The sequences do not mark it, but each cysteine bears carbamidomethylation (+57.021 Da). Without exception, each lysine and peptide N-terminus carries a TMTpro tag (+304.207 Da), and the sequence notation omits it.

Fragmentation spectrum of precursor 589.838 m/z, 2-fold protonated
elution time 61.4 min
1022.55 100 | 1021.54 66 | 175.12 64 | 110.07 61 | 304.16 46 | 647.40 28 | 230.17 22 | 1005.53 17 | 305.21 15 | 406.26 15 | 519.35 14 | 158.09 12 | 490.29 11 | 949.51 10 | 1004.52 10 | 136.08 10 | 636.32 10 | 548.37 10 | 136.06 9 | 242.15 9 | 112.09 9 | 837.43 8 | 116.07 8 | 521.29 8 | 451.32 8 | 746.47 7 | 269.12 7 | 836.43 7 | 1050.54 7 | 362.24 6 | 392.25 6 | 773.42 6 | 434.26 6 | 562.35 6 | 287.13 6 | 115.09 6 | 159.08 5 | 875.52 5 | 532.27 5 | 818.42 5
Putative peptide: TLQVEER, 99%
Elemental formula: C44[13C]7H88N12[15N]2O17
Share of listed intensity explained: 35%
Bonds covered: 6 of 6
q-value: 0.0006
Source protein: Coiled-coil domain-containing protein 80 (CCDC80, Q76M96)
Residues the ladder does not order: none
Ion assignments:
1022.55 100 none | 1021.54 66 none | 175.12 64 y1+ | 110.07 61 none | 304.16 46 y2+ | 647.40 28 b3+ | 230.17 22 none | 1005.53 17 none | 305.21 15 cleaved tag | 406.26 15 b1+ | 519.35 14 b2+ | 158.09 12 y1-NH3+ | 490.29 11 none | 949.51 10 none | 1004.52 10 none | 136.08 10 none | 636.32 10 none | 548.37 10 none | 136.06 9 none | 242.15 9 none | 112.09 9 immonium R-NH3 | 837.43 8 none | 116.07 8 none | 521.29 8 none | 451.32 8 none | 746.47 7 b4+ | 269.12 7 none | 836.43 7 none | 1050.54 7 none | 362.24 6 none | 392.25 6 none | 773.42 6 y6+ | 434.26 6 none | 562.35 6 none | 287.13 6 y2-NH3+ | 115.09 6 none | 159.08 5 none | 875.52 5 b5+ | 532.27 5 y4+ | 818.42 5 none

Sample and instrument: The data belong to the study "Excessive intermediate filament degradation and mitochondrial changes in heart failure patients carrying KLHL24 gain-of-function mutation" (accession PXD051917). The sample was prepared from Homo sapiens. Enzymatic digestion was performed using trypsin. The instrument in this experiment was Orbitrap Exploris 480; ions were fragmented by HCD.